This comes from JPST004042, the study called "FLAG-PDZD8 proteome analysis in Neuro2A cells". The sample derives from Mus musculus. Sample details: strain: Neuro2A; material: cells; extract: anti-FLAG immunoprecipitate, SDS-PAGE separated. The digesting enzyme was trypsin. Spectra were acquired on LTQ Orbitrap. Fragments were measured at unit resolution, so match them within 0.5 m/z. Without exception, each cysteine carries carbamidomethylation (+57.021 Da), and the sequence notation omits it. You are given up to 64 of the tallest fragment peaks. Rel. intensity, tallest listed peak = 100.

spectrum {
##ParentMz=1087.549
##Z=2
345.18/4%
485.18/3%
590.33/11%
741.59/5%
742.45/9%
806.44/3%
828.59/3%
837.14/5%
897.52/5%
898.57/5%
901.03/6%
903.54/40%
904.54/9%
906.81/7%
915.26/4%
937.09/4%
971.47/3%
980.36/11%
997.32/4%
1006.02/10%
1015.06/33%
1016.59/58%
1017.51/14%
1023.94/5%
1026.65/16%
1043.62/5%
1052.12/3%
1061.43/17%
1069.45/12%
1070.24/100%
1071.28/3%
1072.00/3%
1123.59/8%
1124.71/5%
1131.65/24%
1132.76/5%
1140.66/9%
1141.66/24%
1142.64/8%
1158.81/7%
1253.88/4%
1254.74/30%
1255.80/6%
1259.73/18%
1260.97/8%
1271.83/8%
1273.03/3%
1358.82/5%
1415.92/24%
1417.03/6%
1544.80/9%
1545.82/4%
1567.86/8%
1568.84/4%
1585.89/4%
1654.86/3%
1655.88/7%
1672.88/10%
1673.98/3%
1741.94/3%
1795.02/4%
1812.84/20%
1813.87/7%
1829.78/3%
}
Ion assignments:
y3 +PTK	345.18
y6 +SSA	590.33
y8 +SE	806.44
y9 +P	903.54
y10 +L	1016.59
y11 +D	1131.65
y12 +K	1259.73
y13 +V	1358.82
y14 +G	1415.92
y15 +E	1544.80
y16 +Q	1672.88
y16++	837.14
y17++ +K	901.03
y19++ +SA	980.36
b10	1043.62
b11 +D	1158.81
b12 +L	1271.83
y16-NH3	1655.88
b7-NH3	742.45
b9-H2O	897.52
b10-NH3	1026.65
b11-H2O	1140.66
b11-NH3	1141.66
b12-NH3	1254.74
b15-NH3	1567.86
b17-NH3	1741.94
b18-NH3	1812.84
y9 iso1	904.54
y10 iso1	1017.51
y11 iso1	1132.76
b11-NH3 iso1	1142.64
b12-NH3 iso1	1255.80
y14 iso1	1417.03
y15 iso1	1545.82
b15-NH3 iso1	1568.84
y16 iso1	1673.98
b18-NH3 iso1	1813.87
Candidate: QSSAKQEGVKDLPSESSAPTK, 99%
Mods: none
Calculated mass: 2173.0863 Da
Cleavages seen: 13 of 20
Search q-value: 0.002
Protein's organism: Mus musculus
Precursor neutral mass: 2173.083 Da